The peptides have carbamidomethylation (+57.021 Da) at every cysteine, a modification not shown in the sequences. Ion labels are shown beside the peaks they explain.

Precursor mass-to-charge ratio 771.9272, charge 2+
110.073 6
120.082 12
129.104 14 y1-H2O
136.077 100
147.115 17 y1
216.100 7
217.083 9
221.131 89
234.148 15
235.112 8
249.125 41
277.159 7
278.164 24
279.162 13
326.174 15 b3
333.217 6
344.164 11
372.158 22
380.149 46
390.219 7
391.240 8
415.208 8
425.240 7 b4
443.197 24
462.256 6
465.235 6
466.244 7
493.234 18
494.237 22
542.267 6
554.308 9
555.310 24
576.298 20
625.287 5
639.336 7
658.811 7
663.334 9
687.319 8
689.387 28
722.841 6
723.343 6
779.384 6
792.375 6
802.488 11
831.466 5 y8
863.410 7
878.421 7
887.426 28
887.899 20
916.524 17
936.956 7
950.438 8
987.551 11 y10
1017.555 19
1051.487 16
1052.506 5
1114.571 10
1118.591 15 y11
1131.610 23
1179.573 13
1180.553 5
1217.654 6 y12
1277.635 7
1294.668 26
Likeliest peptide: DPIVMGVTVEAGQVK (highly likely)
PTMs: none; Formula: C67H115N17O22S; Mass error: +17.8 ppm; Matched intensity: 9%; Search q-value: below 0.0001; Source protein: Eukaryotic translation initiation factor 5B (EIF5B, O60841); Protein positions: 1106-1120; Species: Homo sapiens; Neutral mass: 1541.840 Da; Order not fixed by the main ion series: D1-I3, G6-V7, T8-V14

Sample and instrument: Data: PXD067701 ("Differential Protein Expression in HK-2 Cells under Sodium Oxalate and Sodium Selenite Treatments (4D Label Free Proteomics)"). Species of origin: Homo sapiens. Protein digestion was performed with trypsin. The instrument was Q Exactive, and the fragmentation method was HCD.